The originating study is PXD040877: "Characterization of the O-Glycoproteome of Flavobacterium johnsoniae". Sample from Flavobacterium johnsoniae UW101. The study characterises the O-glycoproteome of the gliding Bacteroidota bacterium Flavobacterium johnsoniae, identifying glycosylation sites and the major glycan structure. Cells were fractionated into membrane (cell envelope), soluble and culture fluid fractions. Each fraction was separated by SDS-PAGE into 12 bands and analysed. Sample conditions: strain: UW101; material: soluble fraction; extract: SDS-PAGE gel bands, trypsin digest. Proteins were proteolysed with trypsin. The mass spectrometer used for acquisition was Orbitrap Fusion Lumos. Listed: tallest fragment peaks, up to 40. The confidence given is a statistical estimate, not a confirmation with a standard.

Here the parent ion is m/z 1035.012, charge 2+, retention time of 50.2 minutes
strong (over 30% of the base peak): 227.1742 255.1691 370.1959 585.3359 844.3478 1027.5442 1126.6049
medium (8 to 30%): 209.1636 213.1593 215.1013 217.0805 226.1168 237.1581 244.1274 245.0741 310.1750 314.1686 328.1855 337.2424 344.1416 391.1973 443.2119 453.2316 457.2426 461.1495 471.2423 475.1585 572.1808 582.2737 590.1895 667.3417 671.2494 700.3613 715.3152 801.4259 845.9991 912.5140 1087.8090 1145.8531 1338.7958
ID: [Acetyl]-IVDTEDEVVDVLDKFYK 90%
Modifications: acetylation on the N-terminus
Monoisotopic mass: 2068.0252 Da
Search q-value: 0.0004
Order taken from the database: I1-V2, E5-D6, V11-L12, Y16-K17
Assignments: 310.1750 = y2; 457.2426 = y3; 585.3359 = y4; 700.3613 = y5; 912.5140 = y7; 1027.5442 = y8; 1126.6049 = y9; 255.1691 = b2; 370.1959 = b3; 471.2423 = b4; 715.3152 = b6; 844.3478 = b7; 237.1581 = b2-18; 453.2316 = b4-18; 582.2737 = b5-18; 227.1742 = a2; 213.1593 = int. VL; 215.1013 = int. VD; 217.0805 = int. DT; 244.1274 = int. DK; 245.0741 = int. ED; 314.1686 = int. VVD; 328.1855 = int. EVV; 344.1416 = int. DEV; 391.1973 = int. DKF; 443.2119 = int. DEVV; 461.1495 = int. DTED